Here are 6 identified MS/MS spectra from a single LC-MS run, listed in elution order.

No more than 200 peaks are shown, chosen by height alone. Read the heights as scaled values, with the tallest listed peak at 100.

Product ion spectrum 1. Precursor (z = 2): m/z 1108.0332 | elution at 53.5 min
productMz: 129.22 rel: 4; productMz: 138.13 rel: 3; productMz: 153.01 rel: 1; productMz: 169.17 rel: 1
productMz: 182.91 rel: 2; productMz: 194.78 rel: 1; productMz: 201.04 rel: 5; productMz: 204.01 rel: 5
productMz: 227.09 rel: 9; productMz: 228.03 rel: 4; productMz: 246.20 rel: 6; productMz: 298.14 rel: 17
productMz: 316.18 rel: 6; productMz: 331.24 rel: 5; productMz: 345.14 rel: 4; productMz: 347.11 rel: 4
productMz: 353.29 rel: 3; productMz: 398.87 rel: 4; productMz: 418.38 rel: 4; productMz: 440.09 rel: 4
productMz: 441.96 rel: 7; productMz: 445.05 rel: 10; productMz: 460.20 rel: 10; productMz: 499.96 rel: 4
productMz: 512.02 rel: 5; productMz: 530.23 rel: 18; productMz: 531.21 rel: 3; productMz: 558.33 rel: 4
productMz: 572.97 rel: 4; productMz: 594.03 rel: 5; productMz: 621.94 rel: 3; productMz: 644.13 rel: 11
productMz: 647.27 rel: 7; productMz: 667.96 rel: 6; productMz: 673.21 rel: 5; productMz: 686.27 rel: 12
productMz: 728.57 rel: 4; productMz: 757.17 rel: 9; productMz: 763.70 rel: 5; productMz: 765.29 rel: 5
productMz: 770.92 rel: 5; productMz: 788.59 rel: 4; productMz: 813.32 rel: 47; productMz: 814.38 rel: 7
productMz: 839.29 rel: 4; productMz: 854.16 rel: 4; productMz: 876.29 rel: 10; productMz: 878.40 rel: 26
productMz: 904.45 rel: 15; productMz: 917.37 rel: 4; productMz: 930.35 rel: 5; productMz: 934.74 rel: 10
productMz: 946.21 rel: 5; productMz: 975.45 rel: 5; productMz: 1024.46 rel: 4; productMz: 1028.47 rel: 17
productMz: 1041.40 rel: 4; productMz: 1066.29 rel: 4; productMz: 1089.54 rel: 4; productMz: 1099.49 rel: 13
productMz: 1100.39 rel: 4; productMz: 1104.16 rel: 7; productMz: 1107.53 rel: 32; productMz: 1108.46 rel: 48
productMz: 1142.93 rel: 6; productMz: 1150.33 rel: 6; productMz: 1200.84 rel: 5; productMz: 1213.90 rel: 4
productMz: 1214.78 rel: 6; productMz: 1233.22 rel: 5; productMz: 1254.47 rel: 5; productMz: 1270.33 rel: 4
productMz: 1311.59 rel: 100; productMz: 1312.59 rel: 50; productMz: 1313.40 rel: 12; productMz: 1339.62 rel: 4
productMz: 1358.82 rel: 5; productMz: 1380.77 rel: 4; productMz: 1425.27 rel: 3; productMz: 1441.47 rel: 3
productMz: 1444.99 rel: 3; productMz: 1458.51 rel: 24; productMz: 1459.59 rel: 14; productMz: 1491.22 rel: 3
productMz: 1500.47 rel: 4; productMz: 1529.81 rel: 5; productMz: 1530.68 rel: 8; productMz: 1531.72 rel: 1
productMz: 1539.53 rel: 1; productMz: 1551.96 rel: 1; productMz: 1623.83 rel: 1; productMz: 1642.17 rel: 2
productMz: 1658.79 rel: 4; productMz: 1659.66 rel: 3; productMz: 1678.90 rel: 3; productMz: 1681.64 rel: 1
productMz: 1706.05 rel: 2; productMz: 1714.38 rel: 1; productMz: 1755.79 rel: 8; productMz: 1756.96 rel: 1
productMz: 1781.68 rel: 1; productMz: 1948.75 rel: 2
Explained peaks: 246.20 = y2 +AR, 530.23 = y5 +GQV, 813.32 = y8 +PSV, 1028.47 = y10 +SQ, 1099.49 = y11 +A, 1311.59 = y13 +PD, 1458.51 = y14 +F, 1529.81 = y15 +A, 765.29 = y15++, 1658.79 = y16 +E, 1755.79 = y17 +P, 878.40 = y17++, 460.20 = b5, 686.27 = b7 +PE, 757.17 = b8 +A, 904.45 = b9 +F, 153.01 = b2-H2O, 876.29 = a9, 531.21 = y5 isotope, 814.38 = y8 isotope, 1100.39 = y11 isotope, 1312.59 = y13 isotope, 1459.59 = y14 isotope, 1659.66 = y16 isotope, 1756.96 = y17 isotope
Likeliest peptide: IGSSDPEAFPDASQPSVGQVAR
ID confidence: almost certain, 99%
Molecular formula: C94H147N27O35 | Intensity explained: 50%

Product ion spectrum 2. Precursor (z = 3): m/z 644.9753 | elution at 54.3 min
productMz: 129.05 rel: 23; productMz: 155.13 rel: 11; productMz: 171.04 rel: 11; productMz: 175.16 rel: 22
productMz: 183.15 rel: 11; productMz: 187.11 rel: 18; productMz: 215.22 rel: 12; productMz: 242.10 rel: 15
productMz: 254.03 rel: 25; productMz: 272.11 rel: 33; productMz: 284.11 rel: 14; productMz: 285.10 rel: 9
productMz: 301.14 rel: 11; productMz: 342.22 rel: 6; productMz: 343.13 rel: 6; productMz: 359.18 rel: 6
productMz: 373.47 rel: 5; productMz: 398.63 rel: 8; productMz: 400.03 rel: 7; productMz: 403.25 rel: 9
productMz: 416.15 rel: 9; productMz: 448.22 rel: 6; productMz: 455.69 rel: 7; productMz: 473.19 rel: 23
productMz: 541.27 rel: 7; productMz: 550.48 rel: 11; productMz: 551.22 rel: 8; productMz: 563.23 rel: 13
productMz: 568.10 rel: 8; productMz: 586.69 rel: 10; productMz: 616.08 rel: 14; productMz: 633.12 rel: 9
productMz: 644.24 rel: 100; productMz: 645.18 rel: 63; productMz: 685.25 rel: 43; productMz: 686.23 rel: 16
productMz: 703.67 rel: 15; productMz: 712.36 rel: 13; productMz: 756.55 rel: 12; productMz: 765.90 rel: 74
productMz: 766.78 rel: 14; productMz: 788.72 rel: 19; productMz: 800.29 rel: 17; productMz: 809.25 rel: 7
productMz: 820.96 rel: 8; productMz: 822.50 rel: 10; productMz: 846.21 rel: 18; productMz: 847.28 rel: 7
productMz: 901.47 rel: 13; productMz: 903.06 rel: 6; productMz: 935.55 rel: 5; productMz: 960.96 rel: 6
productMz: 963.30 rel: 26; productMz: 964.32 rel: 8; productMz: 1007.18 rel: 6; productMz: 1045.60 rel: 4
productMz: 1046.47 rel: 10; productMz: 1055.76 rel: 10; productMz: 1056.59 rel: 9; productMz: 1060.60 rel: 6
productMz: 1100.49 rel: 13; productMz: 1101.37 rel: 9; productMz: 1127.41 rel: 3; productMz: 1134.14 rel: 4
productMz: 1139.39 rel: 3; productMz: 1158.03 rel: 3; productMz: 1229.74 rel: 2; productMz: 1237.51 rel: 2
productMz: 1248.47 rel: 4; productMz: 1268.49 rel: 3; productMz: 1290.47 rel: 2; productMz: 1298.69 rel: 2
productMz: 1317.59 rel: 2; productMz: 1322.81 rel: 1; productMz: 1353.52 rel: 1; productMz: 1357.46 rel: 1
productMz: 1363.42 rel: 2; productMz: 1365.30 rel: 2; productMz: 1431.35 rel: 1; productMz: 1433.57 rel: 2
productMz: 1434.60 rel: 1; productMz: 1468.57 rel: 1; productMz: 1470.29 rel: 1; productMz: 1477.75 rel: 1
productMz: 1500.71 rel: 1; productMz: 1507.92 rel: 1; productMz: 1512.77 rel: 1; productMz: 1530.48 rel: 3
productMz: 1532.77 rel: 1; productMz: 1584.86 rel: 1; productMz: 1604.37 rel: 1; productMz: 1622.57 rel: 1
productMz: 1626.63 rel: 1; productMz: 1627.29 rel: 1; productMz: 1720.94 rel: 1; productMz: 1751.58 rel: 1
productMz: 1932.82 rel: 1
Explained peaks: 175.16 = y1 +R, 359.18 = y3 +IA, 473.19 = y4 +N, 685.25 = y6 +PD, 343.13 = y6++, 800.29 = y7 +D, 963.30 = y8 +Y, 1100.49 = y9 +H, 550.48 = y9++, 1433.57 = y12 +ADF, 1530.48 = y13 +P, 765.90 = y13++, 822.50 = y14++ +L, 403.25 = b4, 1248.47 = b11, 342.22 = y3-NH3, 272.11 = b3-H2O, 964.32 = y8 isotope, 1101.37 = y9 isotope, 1434.60 = y12 isotope
Likeliest peptide: STTLPADFHYDPDNIAR
ID confidence: almost certain, 99%
Molecular formula: C85H125N23O29 | Intensity explained: 32%

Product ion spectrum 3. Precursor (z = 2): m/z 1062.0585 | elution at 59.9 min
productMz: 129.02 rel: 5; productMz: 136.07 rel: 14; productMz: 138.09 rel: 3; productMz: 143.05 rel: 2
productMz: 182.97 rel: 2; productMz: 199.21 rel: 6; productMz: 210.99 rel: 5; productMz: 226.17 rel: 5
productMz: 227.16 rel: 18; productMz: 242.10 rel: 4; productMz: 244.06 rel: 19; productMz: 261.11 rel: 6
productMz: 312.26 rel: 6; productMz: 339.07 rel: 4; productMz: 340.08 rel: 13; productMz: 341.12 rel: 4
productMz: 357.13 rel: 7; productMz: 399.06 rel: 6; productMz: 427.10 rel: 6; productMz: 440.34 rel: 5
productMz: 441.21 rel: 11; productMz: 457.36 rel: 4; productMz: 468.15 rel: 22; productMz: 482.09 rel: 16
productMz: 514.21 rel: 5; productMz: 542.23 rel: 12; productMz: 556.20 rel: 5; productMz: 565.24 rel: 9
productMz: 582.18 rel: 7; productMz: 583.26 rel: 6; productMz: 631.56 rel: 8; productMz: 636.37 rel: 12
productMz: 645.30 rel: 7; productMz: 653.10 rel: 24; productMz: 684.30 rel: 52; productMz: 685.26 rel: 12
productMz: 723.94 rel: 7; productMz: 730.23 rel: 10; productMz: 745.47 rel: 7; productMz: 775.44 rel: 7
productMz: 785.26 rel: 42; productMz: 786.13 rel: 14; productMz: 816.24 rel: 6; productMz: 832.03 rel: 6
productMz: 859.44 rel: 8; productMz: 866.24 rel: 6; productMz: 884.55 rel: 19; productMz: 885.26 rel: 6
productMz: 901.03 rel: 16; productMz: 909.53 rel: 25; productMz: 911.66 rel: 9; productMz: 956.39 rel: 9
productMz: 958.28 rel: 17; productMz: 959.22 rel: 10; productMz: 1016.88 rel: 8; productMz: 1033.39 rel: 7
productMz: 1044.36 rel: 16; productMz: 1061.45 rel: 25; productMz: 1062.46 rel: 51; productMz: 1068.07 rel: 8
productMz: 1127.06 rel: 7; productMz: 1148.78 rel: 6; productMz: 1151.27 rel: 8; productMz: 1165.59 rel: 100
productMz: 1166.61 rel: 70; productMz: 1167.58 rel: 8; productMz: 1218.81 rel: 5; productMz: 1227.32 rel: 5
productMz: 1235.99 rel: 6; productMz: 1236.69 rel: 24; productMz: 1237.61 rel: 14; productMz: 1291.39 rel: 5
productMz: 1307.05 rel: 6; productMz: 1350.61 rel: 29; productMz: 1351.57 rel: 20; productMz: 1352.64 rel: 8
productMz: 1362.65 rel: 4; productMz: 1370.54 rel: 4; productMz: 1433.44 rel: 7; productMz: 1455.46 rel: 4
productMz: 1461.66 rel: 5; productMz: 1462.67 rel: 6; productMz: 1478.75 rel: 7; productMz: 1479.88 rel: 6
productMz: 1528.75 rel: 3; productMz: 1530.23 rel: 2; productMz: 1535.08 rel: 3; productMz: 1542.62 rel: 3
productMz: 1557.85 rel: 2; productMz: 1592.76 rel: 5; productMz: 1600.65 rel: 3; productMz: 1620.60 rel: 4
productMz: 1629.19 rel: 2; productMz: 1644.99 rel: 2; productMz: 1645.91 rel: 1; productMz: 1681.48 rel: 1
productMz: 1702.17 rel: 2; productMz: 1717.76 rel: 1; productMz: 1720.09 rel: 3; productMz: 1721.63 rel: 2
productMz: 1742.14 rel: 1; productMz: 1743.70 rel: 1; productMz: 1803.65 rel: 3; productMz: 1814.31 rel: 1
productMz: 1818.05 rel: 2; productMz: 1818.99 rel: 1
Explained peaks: 244.06 = y2 +PK, 684.30 = y6, 785.26 = y7 +T, 884.55 = y8 +V, 1165.59 = y11 +PLA, 1236.69 = y12 +A, 1350.61 = y13 +N, 1478.75 = y14 +Q, 1818.05 = y17 +PEL, 909.53 = y17++, 143.05 = b2 +AA, 645.30 = b6, 958.28 = b9 +QNA, 129.02 = y1-H2O, 226.17 = y2-H2O, 227.16 = y2-NH3, 482.09 = y4-H2O, 1461.66 = y14-NH3, 514.21 = b5-H2O, 859.44 = a8, 136.07 = imm. Y, 685.26 = y6 isotope, 786.13 = y7 isotope, 959.22 = b9 isotope, 1166.61 = y11 isotope, 1237.61 = y12 isotope, 1351.57 = y13 isotope, 1479.88 = y14 isotope, 1818.99 = y17 isotope
Likeliest peptide: AAYPELQNAPLAVTPSQQPK
ID confidence: almost certain, 99%
Molecular formula: C95H151N25O30 | Intensity explained: 52%

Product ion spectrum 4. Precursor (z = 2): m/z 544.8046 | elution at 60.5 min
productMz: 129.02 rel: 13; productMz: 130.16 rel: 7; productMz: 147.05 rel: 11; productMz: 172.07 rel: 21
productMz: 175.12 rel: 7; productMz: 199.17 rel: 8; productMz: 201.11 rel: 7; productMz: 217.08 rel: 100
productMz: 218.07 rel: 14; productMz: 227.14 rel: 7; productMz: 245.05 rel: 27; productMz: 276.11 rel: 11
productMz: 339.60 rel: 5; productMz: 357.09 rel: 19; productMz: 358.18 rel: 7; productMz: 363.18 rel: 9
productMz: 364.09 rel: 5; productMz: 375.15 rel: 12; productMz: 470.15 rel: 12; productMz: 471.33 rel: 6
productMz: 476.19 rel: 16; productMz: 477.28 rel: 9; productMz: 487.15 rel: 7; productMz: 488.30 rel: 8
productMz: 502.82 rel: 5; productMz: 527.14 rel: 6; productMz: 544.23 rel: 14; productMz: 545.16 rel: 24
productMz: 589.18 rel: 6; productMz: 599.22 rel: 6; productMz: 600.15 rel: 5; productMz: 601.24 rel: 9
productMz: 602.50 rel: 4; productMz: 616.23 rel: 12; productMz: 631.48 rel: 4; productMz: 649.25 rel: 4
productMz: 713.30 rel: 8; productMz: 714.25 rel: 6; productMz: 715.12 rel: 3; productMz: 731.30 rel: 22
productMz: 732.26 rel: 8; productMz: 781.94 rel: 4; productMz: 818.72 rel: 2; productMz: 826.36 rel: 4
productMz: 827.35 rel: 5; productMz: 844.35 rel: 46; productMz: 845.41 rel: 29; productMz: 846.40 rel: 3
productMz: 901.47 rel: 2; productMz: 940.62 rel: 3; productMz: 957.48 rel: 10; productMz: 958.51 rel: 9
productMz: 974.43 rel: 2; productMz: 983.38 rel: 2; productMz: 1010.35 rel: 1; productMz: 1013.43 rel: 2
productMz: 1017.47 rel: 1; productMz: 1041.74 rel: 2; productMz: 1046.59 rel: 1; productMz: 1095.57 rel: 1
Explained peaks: 147.05 = y1 +K, 276.11 = y2 +E, 375.15 = y3 +V, 488.30 = y4 +I, 616.23 = y5 +Q, 731.30 = y6 +D, 844.35 = y7 +L, 957.48 = y8 +L, 245.05 = b2 +ML, 601.24 = b5 +LDQ, 129.02 = y1-H2O, 599.22 = y5-NH3, 713.30 = y6-H2O, 826.36 = y7-H2O, 827.35 = y7-NH3, 227.14 = b2-H2O, 217.08 = a2, 357.09 = y3-H2O or y6-H2O++, 470.15 = y4-H2O or y8-H2O++, 732.26 = y6 isotope, 845.41 = y7 isotope
Likeliest peptide: MLLDQIVEK
ID confidence: almost certain, 99%
Molecular formula: C48H85N11O15S | Intensity explained: 61%

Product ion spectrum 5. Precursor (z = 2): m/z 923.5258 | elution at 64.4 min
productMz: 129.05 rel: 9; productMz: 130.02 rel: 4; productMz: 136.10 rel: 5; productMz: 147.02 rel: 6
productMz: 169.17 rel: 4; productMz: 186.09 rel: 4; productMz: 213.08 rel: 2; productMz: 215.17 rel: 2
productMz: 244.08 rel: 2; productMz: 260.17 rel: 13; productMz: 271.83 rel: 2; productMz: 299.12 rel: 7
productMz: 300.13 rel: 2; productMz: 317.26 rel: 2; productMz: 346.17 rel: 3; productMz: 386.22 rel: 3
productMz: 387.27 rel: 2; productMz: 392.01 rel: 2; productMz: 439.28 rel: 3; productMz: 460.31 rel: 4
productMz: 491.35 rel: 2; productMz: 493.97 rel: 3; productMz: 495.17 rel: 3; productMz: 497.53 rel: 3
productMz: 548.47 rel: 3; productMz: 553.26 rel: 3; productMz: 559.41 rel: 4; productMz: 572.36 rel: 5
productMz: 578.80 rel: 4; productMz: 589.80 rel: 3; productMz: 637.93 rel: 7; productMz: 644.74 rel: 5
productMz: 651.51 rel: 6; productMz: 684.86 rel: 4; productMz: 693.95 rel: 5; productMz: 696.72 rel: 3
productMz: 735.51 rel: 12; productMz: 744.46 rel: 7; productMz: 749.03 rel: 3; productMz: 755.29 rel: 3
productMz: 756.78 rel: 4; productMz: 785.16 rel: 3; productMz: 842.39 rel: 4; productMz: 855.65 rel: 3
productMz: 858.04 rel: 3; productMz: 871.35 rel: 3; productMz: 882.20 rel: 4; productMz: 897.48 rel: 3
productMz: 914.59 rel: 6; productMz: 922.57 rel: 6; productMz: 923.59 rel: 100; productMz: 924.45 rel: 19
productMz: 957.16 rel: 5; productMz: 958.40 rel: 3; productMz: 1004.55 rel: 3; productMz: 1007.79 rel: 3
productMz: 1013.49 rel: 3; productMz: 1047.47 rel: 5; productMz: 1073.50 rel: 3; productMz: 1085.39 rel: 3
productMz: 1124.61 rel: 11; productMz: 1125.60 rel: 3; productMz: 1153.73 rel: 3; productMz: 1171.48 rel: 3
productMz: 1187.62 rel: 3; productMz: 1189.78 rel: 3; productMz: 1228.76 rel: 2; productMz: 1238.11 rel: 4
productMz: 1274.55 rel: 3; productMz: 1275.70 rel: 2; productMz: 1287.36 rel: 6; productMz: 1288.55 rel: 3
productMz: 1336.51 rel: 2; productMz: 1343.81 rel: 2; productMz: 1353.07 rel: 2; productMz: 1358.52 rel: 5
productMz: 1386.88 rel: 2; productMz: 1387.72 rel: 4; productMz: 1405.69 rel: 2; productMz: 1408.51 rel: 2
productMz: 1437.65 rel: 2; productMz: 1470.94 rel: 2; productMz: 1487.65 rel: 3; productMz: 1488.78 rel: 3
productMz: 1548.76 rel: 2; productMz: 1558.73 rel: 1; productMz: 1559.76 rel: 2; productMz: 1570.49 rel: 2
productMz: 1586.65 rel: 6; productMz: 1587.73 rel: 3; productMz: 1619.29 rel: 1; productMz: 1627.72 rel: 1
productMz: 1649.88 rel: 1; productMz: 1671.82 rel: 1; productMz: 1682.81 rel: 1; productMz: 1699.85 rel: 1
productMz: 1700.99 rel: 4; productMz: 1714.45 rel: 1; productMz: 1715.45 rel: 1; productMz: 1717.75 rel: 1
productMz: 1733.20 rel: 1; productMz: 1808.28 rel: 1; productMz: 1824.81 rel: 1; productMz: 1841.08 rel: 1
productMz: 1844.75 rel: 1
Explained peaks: 147.02 = y1 +K, 260.17 = y2 +L, 460.31 = y4 +TV, 559.41 = y5 +V, 1274.55 = y11, 637.93 = y11++, 186.09 = b2 +NA, 299.12 = b3 +L, 386.22 = b4 +S, 572.36 = b6 +AD, 1124.61 = b11, 1386.88 = b13 +YV, 693.95 = b13++, 1487.65 = b14 +T, 744.46 = b14++, 1586.65 = b15 +V, 1699.85 = b16 +L, 129.05 = y1-H2O, 169.17 = b2-NH3, 439.28 = b5-H2O, 1682.81 = b16-NH3, 1671.82 = a16, 914.59 = p-H2O++, 136.10 = imm. Y, 1125.60 = b11 isotope, 1275.70 = y11 isotope, 1488.78 = b14 isotope, 1587.73 = b15 isotope
Likeliest peptide: NALSADLRSPVYVTVLK
ID confidence: almost certain, 99%
Molecular formula: C83H140N22O25 | Intensity explained: 28%

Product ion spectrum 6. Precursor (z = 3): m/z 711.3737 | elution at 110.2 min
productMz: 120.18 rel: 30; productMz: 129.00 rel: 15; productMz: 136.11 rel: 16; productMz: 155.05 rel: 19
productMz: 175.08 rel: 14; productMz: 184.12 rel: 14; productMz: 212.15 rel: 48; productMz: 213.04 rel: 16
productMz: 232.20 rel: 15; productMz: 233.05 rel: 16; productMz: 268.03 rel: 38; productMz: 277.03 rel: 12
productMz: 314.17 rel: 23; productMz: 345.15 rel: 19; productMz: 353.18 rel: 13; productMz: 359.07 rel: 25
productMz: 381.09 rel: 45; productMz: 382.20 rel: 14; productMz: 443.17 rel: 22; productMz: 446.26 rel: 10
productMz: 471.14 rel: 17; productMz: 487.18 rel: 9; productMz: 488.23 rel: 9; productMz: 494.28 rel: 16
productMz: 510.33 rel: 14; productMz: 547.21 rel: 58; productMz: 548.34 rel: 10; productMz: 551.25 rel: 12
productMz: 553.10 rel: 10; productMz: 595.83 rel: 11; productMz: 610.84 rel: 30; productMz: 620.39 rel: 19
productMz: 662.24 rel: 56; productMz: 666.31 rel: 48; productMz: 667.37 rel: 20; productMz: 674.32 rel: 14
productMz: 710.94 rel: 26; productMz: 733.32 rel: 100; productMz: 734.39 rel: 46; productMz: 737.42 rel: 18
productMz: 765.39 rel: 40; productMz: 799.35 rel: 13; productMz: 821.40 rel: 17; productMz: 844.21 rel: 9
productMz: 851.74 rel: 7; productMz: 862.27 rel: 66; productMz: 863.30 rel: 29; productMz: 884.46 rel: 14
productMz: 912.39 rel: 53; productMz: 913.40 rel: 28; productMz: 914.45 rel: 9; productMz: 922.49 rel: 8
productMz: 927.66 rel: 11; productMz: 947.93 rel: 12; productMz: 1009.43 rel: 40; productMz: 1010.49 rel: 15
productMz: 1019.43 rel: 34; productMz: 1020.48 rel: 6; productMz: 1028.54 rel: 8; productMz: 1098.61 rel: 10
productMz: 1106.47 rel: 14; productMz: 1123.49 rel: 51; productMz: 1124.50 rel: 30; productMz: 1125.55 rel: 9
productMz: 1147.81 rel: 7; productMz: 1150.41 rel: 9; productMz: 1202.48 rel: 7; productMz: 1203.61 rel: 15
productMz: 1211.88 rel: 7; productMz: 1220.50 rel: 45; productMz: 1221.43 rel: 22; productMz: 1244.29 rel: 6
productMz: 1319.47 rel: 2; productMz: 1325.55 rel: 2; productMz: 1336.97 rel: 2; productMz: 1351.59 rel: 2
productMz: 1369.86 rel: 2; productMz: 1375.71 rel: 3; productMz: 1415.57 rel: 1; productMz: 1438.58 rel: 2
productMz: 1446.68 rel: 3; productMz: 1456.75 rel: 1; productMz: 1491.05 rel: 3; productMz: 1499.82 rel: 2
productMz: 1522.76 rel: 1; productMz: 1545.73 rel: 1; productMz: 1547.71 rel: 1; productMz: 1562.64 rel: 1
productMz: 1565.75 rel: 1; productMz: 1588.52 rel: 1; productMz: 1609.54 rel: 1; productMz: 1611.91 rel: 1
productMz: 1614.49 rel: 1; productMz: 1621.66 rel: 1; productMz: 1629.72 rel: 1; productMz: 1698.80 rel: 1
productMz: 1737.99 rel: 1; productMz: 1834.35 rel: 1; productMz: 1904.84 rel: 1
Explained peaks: 175.08 = y1 +R, 232.20 = y2 +G, 345.15 = y3 +I, 446.26 = y4 +T, 547.21 = y5 +T, 662.24 = y6 +D, 733.32 = y7 +A, 862.27 = y8 +E, 1220.50 = y11 +PNF, 610.84 = y11++, 155.05 = b2 +PG, 268.03 = b3 +I, 381.09 = b4 +L, 494.28 = b5 +L, 551.25 = b6 +G, 666.31 = b7 +D, 765.39 = b8 +V, 912.39 = b9 +F, 1202.48 = y11-H2O, 353.18 = a4, 884.46 = a9, 844.21 = b16++ or y8-H2O, 1009.43 = y9 or b10, 1106.47 = b11-NH3 or y10-NH3, 1123.49 = b11 or y10, 382.20 = b4 isotope, 548.34 = y5 isotope, 667.37 = b7 isotope, 734.39 = y7 isotope, 863.30 = y8 isotope, 913.40 = b9 isotope, 1221.43 = y11 isotope
Likeliest peptide: PGILLGDVFPNFEADTTIGR
ID confidence: almost certain, 99%
Molecular formula: C97H150N24O30 | Intensity explained: 60%

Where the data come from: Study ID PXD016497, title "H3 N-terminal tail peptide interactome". The origin of the sample is Xenopus laevis. Experimental condition: material: egg extract; extract: biotinylated H3.3 N-terminal tail peptide pull-down, streptavidin beads. Proteins were cut into peptides with trypsin. Setup: Orbitrap Fusion, HCD. Expect fragment mass errors of up to 0.5 m/z.